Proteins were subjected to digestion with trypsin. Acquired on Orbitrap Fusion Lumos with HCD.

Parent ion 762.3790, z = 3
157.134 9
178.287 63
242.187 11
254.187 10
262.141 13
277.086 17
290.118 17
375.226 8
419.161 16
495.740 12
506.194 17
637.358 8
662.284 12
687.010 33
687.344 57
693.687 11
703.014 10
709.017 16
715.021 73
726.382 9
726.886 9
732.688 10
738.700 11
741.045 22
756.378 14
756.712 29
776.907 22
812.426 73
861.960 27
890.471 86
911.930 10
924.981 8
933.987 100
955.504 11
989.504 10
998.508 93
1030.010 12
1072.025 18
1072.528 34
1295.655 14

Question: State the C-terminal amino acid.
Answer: Lysine (K)

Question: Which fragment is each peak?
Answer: 262.14 y2+ +DK | 375.23 y3+ +I | 637.36 y5+ +VY | 1295.66 y11+ | 726.38 y12++ +R | 776.91 y13++ +T | 812.43 y14++ +A | 861.96 y15++ +V | 890.47 y16++ +G | 933.99 y17++ +S | 998.51 y18++ +E | 1072.03 y19++ +M(+15.99) | 715.02 y19+++ | 738.70 y20+++ +A | 290.12 b3+ +AAM(+15.99) | 419.16 b4+ +E | 506.19 b5+ +S | 662.28 b7+ +GV | 495.74 b10++ +ATR | 924.98 y17-H2O++ | 989.50 y18-H2O++ | 741.05 precursor-CH4SO+++ | 756.38 precursor-H2O+++ | 277.09 M(+15.99)E internal | 726.89 y12++ isotope | 756.71 precursor-H2O+++ isotope | 1072.53 y19++ isotope

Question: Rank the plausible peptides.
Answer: AAM(+15.99)ESGVATRPIADFDVYIDK
Conf.: 99%